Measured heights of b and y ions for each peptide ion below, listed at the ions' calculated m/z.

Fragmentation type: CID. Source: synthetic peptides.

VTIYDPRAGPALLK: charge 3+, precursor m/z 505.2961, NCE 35
[
201.123 = 30 <b2>
461.795 = 1000 <y9²⁺>
477.271 = 20 <b4>
487.259 = 30 <b9²⁺>
592.298 = 220 <b5>
600.840 = 80 <y11²⁺>
657.382 = 310 <y12²⁺>
707.906 = 70 <y13²⁺>
]

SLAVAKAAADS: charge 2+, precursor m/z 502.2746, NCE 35
[
201.123 = 250 <b2>
221.077 = 100 <y2>
272.160 = 330 <b3>
292.114 = 190 <y3>
317.164 = 10 <y7²⁺>
356.721 = 20 <b8²⁺>
363.151 = 50 <y4>
366.698 = 30 <y8²⁺>
371.229 = 420 <b4>
392.240 = 20 <b9²⁺>
402.217 = 100 <y9²⁺>
434.188 = 80 <y5>
442.266 = 320 <b5>
449.753 = 540 <b10²⁺>
458.759 = 70 <y10²⁺>
562.283 = 180 <y6>
570.361 = 50 <b6>
633.320 = 1000 <y7>
641.398 = 130 <b7>
712.435 = 460 <b8>
732.389 = 320 <y8>
783.472 = 250 <b9>
803.426 = 730 <y9>
898.499 = 100 <b10>
]

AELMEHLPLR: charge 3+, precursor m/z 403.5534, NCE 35
[
201.087 = 120 <b2>
314.171 = 20 <b3>
382.724 = 20 <y6²⁺>
385.256 = 30 <y3>
448.245 = 120 <y7²⁺>
504.787 = 1000 <y8²⁺>
569.308 = 60 <y9²⁺>
]

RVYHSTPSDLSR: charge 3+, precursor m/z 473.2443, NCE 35
[
175.119 = 36 <y1>
278.653 = 250 <b4²⁺>
322.169 = 250 <b5²⁺>
337.677 = 786 <y6²⁺>
372.693 = 464 <b6²⁺>
375.235 = 179 <y3>
388.201 = 107 <y7²⁺>
419.240 = 143 <b3>
464.735 = 286 <b8²⁺>
490.262 = 71 <y4>
522.249 = 107 <b9²⁺>
556.299 = 286 <b4>
577.294 = 107 <y5>
643.331 = 36 <b5>
674.347 = 1000 <y6>
744.379 = 179 <b6>
775.394 = 71 <y7>
862.427 = 36 <y8>
]

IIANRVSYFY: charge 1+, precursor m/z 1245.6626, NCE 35
[
412.255 = 10 <b4>
492.213 = 40 <y3>
568.357 = 300 <b5>
579.245 = 30 <y4>
667.425 = 90 <b6>
754.457 = 80 <b7>
834.414 = 100 <y6>
917.520 = 250 <b8>
948.457 = 120 <y7>
1019.495 = 200 <y8>
1064.589 = 1000 <b9>
1132.579 = 30 <y9>
]

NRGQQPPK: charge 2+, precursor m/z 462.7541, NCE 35
[
147.113 = 20 <y1>
235.142 = 20 <y4²⁺>
244.166 = 110 <y2>
271.151 = 30 <b2>
292.649 = 60 <b5²⁺>
328.173 = 10 <b3>
341.218 = 710 <y3>
389.701 = 20 <b7²⁺>
405.733 = 30 <y7²⁺>
456.231 = 90 <b4>
584.290 = 1000 <b5>
654.357 = 70 <y6>
681.343 = 60 <b6>
]

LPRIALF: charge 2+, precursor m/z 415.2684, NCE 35
[
166.086 = 470 <y1>
211.144 = 20 <b2>
276.187 = 10 <b5²⁺>
279.170 = 250 <y2>
332.729 = 150 <b6²⁺>
350.207 = 30 <y3>
358.726 = 160 <y6²⁺>
367.245 = 20 <b3>
480.329 = 40 <b4>
551.366 = 400 <b5>
619.393 = 70 <y5>
664.450 = 1000 <b6>
716.445 = 110 <y6>
]

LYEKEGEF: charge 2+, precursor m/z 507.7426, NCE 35
[
166.086 = 100 <y1>
277.155 = 330 <b2>
295.129 = 10 <y2>
360.682 = 20 <b6²⁺>
406.197 = 70 <b3>
425.203 = 120 <b7²⁺>
451.201 = 60 <y7²⁺>
481.193 = 40 <y4>
534.292 = 20 <b4>
609.288 = 150 <y5>
663.335 = 20 <b5>
720.356 = 120 <b6>
738.330 = 1000 <y6>
849.399 = 210 <b7>
901.394 = 110 <y7>
]

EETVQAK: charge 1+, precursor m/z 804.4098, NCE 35
[
259.092 = 30 <b2>
346.208 = 430 <y3>
360.140 = 120 <b3>
445.277 = 180 <y4>
459.209 = 100 <b4>
546.325 = 1000 <y5>
587.267 = 130 <b5>
658.304 = 230 <b6>
675.367 = 270 <y6>
]

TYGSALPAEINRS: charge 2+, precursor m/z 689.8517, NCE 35
[
265.118 = 20 <b2>
376.194 = 40 <y3>
393.709 = 10 <y7²⁺>
409.172 = 10 <b4>
450.251 = 10 <y8²⁺>
480.209 = 30 <b5>
489.278 = 50 <y4>
529.285 = 20 <y10²⁺>
557.796 = 100 <y11²⁺>
593.293 = 160 <b6>
618.321 = 30 <y5>
637.330 = 90 <b12²⁺>
639.328 = 40 <y12²⁺>
786.410 = 1000 <y7>
890.425 = 20 <b9>
899.495 = 180 <y8>
970.532 = 60 <y9>
1003.509 = 230 <b10>
1057.564 = 20 <y10>
1114.585 = 90 <y11>
]